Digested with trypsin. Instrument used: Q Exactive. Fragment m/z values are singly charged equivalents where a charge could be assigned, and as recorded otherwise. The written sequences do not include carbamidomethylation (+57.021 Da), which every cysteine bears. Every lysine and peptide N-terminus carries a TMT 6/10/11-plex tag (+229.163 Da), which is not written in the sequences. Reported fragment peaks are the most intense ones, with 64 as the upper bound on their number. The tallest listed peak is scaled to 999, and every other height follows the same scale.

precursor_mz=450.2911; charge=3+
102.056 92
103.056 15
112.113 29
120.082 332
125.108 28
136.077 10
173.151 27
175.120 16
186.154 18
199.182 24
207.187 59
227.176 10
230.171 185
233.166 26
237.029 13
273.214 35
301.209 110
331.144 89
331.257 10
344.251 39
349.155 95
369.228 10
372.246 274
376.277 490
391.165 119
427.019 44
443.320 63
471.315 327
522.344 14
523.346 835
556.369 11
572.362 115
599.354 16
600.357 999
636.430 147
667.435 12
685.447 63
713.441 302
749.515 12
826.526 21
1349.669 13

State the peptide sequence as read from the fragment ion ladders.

Converting the precursor at m/z 450.2911 (3+) to neutral mass gives 1347.851 Da.

y ladder from the C-terminus, baseline water + proton = 19.018:
y1 376.277: +357.259 = K(+229.16)
y2 523.346: +147.069 = F
y3 636.430: +113.084 = L/I
y4 749.515: +113.085 = L/I
Taking the last y ion from MH+ leaves 599.34 = residues left unassigned

b ions: N-terminus first, starting mass one proton (1.007):
b1 301.209: +300.202 = A with the terminal +229.16
b2 372.246: +71.037 = A
b3 471.315: +99.069 = V
b4 600.357: +129.042 = E
b5 713.441: +113.084 = L/I
b6 826.526: +113.085 = L/I
How far from the last b ion to MH+ minus water? 504.32 = a gap (could be F + K(+229.16), in either order)

Assigned peptide AAVELLFK, theoretical mass 1347.853 Da. Telling L from I takes more than these masses.

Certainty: near certain
Fragment ions: 376.277 is y1, 523.346 is y2, 636.430 is y3, 749.515 is y4, 301.209 is b1, 372.246 is b2, 471.315 is b3, 600.357 is b4, 713.441 is b5, 826.526 is b6, 273.214 is a1, 344.251 is a2, 443.320 is a3, 572.362 is a4, 685.447 is a5, 199.182 is int. LL-28, 227.176 is int. LL, 102.056 is imm. E, 120.082 is imm. F, 230.171 is whole tag